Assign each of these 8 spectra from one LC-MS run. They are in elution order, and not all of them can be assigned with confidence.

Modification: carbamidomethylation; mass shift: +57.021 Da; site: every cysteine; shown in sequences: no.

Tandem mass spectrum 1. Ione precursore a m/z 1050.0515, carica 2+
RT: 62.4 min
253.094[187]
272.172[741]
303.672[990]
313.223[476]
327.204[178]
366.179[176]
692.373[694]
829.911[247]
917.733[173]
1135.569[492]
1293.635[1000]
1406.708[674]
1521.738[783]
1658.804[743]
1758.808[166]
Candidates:
1. IAGVVHDISASGNTVYIEPR with an M+1 precursor [0.90]
Monoisotopic mass: 2097.0855 Da | Protein match: Endonuclease MutS2 (mutS2, A0AAX1K237) | Protein positions: 204-223 | Residues whose order the peaks leave open: I1-V5, S9-A10, S11-E18, P19-R20
Peak assignments:
272.172,y2
1135.569,y10
1293.635,y12
1406.708,y13
1521.738,y14
1658.804,y15
829.911,y15 2+
692.373,b7
253.094,int(HD)
327.204,int(AGVV)

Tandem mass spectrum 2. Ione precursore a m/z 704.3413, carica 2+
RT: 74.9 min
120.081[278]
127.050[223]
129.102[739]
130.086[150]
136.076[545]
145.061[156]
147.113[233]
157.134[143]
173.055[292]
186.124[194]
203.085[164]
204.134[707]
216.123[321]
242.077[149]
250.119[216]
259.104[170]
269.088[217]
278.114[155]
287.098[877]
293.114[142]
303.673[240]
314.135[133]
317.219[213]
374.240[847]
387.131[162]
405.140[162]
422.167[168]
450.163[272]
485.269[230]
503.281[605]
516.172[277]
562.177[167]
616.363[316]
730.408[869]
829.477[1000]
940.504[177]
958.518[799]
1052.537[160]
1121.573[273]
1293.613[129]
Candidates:
1. N[+0.9840]GNYEVNIEGLGK [0.98]
Monoisotopic mass: 1406.6678 Da | Residues whose order the peaks leave open: N1-G2
Peak assignments:
147.113,y1
204.134,y2
317.219,y3
374.240,y4
503.281,y5
616.363,y6
730.408,y7
829.477,y8
958.518,y9
1121.573,y10
173.055,b2
287.098,b3
450.163,b4
129.102,y1-H2O
130.086,y1-NH3
186.124,y2-H2O
485.269,y5-H2O
940.504,y9-H2O
269.088,b3-H2O
562.177,b5-NH3
145.061,a2
259.104,a3
422.167,a4
250.119,int(NY-CO)
278.114,int(NY)
293.114,int(YE)
136.076,Y immonium

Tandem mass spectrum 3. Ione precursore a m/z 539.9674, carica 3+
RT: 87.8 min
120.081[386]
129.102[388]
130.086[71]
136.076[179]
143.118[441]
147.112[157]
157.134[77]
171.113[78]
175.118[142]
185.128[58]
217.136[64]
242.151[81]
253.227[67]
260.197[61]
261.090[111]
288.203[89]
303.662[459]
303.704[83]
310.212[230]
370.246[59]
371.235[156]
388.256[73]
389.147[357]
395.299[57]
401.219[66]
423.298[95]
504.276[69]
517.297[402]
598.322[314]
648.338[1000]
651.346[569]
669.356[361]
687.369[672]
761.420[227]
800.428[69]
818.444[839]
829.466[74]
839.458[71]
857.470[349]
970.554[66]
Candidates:
1. KSIEGTALGIMEQLK [0.99]
Monoisotopic mass: 1616.8807 Da | Protein match: Phosphate acyltransferase (plsX, Q8DWL9) | Protein positions: 233-247 | Cleavage: one end was not made by the enzyme | Residues whose order the peaks leave open: K1-A7
Peak assignments:
147.112,y1
260.197,y2
388.256,y3
517.297,y4
648.338,y5
761.420,y6
818.444,y7
687.369,b7
857.470,b9
970.554,b10
129.102,y1-H2O
130.086,y1-NH3
370.246,y3-H2O
800.428,y7-H2O
598.322,b6-H2O
669.356,b7-H2O
839.458,b9-H2O
143.118,int(LG-CO)
157.134,int(AL-CO)
171.113,int(LG)
185.128,int(AL)
242.151,int(QL)
261.090,int(ME)
389.147,int(MEQ)

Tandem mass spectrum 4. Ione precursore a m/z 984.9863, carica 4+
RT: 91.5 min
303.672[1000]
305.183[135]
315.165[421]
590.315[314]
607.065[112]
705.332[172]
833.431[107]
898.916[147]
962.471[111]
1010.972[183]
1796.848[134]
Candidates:
1. TVNVQGGGSGTGLSQVQSGAIQIGN[+0.9840]SDLFAEEKDGIDASK with an M+1 precursor [0.35]
2. TVNVQGGGSGTGLSQVQSGAIQIGNSDLFAEEKDGIDASK with an M+2 precursor [0.20]
3. other [0.45]
Peak assignments, taking the likeliest candidate:
305.183,y3
590.315,y6
705.332,y7
833.431,y8
962.471,y9
1796.848,y17
898.916,y17 2+
315.165,b3
1010.972,y19-NH3 2+

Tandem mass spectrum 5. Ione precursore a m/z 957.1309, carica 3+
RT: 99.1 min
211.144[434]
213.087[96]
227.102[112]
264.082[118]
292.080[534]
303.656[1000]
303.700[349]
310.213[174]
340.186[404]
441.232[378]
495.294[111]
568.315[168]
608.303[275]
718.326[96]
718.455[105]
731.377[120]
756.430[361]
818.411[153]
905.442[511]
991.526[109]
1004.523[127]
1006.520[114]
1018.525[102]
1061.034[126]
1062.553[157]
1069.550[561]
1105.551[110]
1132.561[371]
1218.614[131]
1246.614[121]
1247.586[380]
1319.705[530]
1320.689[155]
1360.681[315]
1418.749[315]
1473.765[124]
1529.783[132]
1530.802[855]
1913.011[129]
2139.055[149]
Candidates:
1. MCPIETPEGPNIGLIN[+0.9840]NLSSYGHLNK [0.85]
2. MCPIETPEGPNIGLINN[+0.9840]LSSYGHLNK [0.05]
Monoisotopic mass: 2868.3786 Da | Protein match: DNA-directed RNA polymerase subunit beta (rpoB, Q8DS46) | Protein positions: 518-543 | Residues whose order the peaks leave open: M1-C2, P3-T6, P7-I12, G22-K26
Peak assignments, taking the likeliest candidate:
568.315,y5
731.377,y6
818.411,y7
905.442,y8
1018.525,y9
1132.561,y10
1247.586,y11
1360.681,y12
1473.765,y13
1530.802,y14
1069.550,y20 2+
292.080,b2
1061.034,y20-NH3 2+
264.082,a2
211.144,int(PI)
227.102,int(PE)
340.186,int(PIE)
441.232,int(PIET)
608.303,int(PEGPNI)

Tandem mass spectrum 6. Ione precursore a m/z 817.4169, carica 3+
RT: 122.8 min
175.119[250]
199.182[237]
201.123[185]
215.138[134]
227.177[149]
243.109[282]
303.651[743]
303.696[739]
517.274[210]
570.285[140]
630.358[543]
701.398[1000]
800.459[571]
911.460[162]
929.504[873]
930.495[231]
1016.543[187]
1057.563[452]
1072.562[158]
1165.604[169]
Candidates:
1. N[+0.9840]GLSLNQFLYNQQEVAIENVR [0.50]
2. NGLSLN[+0.9840]QFLYNQQEVAIENVR [0.15]
3. NGLSLNQFLYNQQEVAIENVR with an M+1 precursor [0.10]
4. NGLSLNQFLYN[+0.9840]QQEVAIENVR [0.10]
5. other [0.15]
Protein match: YfhO family protein (IGS65_006975, A0AAX1K128) | Protein positions: 450-470
Peak assignments, taking the likeliest candidate:
175.119,y1
517.274,y4
630.358,y5
701.398,y6
800.459,y7
929.504,y8
1057.563,y9
201.123,int(LS)
243.109,int(NQ)

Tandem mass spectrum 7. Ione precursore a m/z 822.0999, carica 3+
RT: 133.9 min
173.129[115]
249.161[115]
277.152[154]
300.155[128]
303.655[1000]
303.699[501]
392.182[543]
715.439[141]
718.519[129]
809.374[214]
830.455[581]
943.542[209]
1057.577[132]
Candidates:
1. LYDIPETYVAELNLN[+0.9840]ALEAALK [0.90]
Monoisotopic mass: 2463.2785 Da | Protein match: Phenylalanine--tRNA ligase beta subunit (pheT, A0AAX1K3I1) | Protein positions: 678-699 | Residues whose order the peaks leave open: L1-Y2, I4-L12, A16-K22
Peak assignments:
715.439,y7
830.455,y8
943.542,y9
1057.577,y10
277.152,b2
392.182,b3
249.161,a2
300.155,int(VAE)

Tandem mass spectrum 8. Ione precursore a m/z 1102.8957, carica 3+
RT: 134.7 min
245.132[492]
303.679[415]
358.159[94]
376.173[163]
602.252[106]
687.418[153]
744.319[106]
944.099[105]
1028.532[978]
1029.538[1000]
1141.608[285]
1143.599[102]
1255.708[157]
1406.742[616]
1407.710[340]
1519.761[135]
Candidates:
1. MLPFGSIGELYVVGTGLAEGYFADEKLTAEK with an M+1 precursor [0.55]
2. other [0.45]
Peak assignments:
245.132,b2
1406.742,b13

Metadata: The material is from Streptococcus mutans serotype C. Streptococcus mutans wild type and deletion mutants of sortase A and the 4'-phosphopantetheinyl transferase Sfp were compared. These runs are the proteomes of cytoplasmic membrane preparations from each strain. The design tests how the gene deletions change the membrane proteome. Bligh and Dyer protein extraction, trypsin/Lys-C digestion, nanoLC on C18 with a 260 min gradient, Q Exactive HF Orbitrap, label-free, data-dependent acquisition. Conditions of this sample: material: cytoplasmic membrane; medium: Terleckyj defined medium; genotype: wild type. The digest was prepared with trypsin. The experiment used Q Exactive HF as its mass spectrometer.